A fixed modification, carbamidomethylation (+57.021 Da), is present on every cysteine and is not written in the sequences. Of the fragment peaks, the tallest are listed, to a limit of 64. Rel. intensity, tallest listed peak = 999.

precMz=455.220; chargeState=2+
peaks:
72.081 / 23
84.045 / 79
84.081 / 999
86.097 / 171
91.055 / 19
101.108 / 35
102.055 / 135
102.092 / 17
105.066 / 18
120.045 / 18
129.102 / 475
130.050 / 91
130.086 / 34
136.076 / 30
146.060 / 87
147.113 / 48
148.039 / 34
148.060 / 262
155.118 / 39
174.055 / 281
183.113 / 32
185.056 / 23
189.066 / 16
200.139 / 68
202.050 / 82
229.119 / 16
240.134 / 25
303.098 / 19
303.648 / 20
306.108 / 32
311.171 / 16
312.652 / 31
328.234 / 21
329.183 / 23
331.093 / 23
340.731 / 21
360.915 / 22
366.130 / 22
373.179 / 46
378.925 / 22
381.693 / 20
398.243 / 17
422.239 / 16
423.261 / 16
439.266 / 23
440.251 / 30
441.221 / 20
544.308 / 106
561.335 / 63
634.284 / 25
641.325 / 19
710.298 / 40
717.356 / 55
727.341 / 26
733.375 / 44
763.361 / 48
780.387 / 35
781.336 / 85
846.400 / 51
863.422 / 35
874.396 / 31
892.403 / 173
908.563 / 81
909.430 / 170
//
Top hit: KAKESW[+31.9898]E
Conf.: very likely
Modifications: dioxidation on W6 | Monoisotopic mass: 908.4240 Da | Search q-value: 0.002 | Observed mass: 908.425 Da | Residues the ladder does not order: E4-S5
Peak identities: 84.081 K-17 immonium, 148.060 y1, 909.430 prec, 102.055 E immonium, 544.308 b5, 130.050 y1-18, 781.336 y6, 84.045 E-18 immonium, 200.139 b2, 373.179 b6-17^2+, 710.298 y5, 101.108 a1, 183.113 b2-17, 440.251 b4-17, 439.266 b4-18, 366.130 y2, 328.234 b3, 381.693 b6^2+

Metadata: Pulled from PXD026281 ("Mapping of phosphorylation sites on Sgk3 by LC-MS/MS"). The specimen is from Homo sapiens. The sample: strain: HEK 293T cells (expression host); material: purified recombinant Sgk3 protein; extract: GluC digest. The proteins were cleaved with Glu-C. Spectra from Q Exactive. Processing: isotope clusters collapsed and converted to charge 1; other peaks left as measured.